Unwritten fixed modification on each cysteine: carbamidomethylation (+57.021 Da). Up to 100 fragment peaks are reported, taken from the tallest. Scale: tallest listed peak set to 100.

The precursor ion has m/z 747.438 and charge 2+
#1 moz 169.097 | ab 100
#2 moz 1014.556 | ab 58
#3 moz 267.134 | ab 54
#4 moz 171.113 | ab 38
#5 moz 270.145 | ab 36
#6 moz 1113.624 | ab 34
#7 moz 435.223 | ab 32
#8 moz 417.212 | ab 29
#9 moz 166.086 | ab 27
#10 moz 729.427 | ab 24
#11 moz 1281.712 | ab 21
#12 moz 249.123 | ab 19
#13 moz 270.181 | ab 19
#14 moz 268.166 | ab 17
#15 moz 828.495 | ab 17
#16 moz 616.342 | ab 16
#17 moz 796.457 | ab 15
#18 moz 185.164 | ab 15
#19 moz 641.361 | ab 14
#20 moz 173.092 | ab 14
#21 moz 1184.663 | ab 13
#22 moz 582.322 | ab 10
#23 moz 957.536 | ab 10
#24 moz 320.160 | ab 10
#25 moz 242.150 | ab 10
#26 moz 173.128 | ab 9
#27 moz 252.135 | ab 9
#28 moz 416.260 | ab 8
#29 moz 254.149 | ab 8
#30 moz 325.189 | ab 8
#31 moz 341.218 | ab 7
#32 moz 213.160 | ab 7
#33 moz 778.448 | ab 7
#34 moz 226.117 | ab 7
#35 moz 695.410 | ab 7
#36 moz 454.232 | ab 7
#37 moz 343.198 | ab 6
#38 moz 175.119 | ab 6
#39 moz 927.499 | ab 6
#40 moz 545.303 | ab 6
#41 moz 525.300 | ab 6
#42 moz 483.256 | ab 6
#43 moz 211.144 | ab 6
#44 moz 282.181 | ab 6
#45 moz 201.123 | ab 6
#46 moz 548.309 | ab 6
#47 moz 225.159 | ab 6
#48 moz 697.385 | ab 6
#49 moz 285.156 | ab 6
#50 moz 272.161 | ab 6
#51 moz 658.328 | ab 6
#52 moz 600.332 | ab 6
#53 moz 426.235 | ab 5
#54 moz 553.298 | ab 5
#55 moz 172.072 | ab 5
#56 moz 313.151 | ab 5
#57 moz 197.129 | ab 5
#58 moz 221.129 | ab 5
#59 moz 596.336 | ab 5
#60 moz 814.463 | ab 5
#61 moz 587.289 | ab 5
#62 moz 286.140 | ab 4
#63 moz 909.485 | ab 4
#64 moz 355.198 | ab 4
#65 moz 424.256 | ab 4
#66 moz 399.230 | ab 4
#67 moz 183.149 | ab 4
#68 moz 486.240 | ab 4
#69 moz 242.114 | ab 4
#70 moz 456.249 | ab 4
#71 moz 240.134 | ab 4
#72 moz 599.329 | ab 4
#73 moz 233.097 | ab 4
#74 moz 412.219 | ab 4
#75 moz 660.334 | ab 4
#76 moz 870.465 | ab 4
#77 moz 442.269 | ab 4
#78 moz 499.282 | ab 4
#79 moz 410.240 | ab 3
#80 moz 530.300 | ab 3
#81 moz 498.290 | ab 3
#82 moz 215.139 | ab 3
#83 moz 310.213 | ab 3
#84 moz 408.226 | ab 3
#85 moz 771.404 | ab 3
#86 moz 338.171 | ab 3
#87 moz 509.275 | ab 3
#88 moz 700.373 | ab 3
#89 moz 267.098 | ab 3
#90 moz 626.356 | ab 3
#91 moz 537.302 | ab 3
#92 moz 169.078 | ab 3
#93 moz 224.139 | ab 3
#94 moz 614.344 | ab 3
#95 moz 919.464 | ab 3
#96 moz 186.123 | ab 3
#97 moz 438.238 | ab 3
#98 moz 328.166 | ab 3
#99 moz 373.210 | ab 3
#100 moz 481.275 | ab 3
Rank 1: VLPAVGEVLAEAGIR
P(correct): 0.99
Not ruled out: none
Mods: none
Calculated monoisotopic mass: 1492.8613 Da
Bond coverage: 11 of 14
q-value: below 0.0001
Protein match: O-Sialoglycoprotein endopeptidase (yeaZ, Q1LNJ8)
Residues: 72-86
Protein's organism: Cupriavidus metallidurans
Neutral mass: 1492.861 Da
Order taken from the database: V1-L2, A12-I14
Peak assignments: 175.119 y1, 185.164 a2, 213.160 b2, 242.150 internal-AGI, 268.166 internal-PAV, 282.181 internal-LPA, 286.140 internal-VGE, 310.213 b3, 325.189 internal-PAVG, 399.230 y4-NH3, 416.260 y4, 454.232 internal-PAVGE, 545.303 y5, 548.309 y11-H2O²⁺, 553.298 internal-PAVGEV, 616.342 y6, 641.361 y13²⁺, 729.427 y7, 828.495 y8, 957.536 y9, 1014.556 y10, 1113.624 y11, 1184.663 y12, 1281.712 y13

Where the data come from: Organism: Cupriavidus metallidurans CH34. Digestion enzyme: trypsin. Fragmentation: HCD; instrument: Orbitrap Exploris 480.